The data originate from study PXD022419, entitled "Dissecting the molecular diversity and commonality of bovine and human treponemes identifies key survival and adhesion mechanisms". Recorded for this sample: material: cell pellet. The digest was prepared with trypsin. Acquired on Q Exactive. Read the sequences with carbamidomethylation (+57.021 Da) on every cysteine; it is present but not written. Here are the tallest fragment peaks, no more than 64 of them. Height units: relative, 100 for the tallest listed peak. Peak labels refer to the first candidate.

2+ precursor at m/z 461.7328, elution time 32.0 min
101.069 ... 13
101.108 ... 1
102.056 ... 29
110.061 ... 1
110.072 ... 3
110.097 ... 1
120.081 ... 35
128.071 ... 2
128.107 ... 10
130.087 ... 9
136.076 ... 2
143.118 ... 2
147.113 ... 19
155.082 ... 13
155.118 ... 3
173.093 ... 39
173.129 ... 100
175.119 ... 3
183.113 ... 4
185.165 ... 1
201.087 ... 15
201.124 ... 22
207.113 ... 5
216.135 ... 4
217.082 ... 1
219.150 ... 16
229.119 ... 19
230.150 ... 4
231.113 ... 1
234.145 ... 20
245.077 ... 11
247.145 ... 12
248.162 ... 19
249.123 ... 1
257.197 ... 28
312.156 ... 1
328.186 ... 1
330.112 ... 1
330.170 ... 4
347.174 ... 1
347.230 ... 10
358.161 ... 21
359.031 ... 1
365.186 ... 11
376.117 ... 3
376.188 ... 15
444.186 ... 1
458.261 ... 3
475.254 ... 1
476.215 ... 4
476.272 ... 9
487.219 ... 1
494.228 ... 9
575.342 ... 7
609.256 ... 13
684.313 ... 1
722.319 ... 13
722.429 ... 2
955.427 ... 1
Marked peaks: 147.113: y1 +K; 234.145: y2 +S; 365.186: y3 +M; 494.228: y4 +E; 609.256: y5 +D; 201.124: b2 +TV; 130.087: y1-NH3; 216.135: y2-H2O; 347.174: y3-H2O; 476.215: y4-H2O; 183.113: b2-H2O; 173.129: a2; 328.186: internal VID; 358.161: internal IDE; 376.117: internal DEM; 101.108: K immonium; 102.056: E immonium
Putative peptide: TVIDEMSK (very high)
Modified residues: none | Bonds covered: 6 of 7 | Observed mass: 921.451 Da | Order taken from the database: T1-V2